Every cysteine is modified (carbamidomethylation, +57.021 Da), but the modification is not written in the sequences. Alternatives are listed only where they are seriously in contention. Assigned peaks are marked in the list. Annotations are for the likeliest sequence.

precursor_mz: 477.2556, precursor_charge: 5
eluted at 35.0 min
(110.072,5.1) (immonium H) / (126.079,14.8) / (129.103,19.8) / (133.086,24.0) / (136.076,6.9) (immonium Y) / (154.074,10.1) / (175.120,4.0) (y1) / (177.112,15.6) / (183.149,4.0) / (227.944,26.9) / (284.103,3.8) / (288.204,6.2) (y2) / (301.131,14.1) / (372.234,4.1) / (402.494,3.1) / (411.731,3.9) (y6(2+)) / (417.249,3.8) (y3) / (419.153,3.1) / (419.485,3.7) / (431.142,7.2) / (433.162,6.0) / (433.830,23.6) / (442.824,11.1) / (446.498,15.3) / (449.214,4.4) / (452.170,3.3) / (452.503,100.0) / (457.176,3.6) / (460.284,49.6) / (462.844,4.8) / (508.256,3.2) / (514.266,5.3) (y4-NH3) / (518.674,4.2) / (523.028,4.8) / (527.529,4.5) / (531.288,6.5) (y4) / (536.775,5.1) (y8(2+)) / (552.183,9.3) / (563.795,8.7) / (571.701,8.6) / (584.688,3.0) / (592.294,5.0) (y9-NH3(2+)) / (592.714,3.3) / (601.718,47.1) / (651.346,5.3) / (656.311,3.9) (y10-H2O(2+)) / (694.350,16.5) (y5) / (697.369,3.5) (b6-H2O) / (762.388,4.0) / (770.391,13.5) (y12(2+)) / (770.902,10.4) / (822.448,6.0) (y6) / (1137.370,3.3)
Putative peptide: IYHTSIKPLEQSYKYNELR - 0.90
PTMs: none
Monoisotopic mass: 2381.2379 Da
Share of listed intensity explained: 16%
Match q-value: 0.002
Observed mass: 2381.242 Da

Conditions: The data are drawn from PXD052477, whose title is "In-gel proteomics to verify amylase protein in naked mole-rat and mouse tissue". Species listed for the study: Mus musculus and Heterocephalus glaber. Proteins were subjected to digestion with trypsin. Acquired on Orbitrap Exploris 480 with HCD.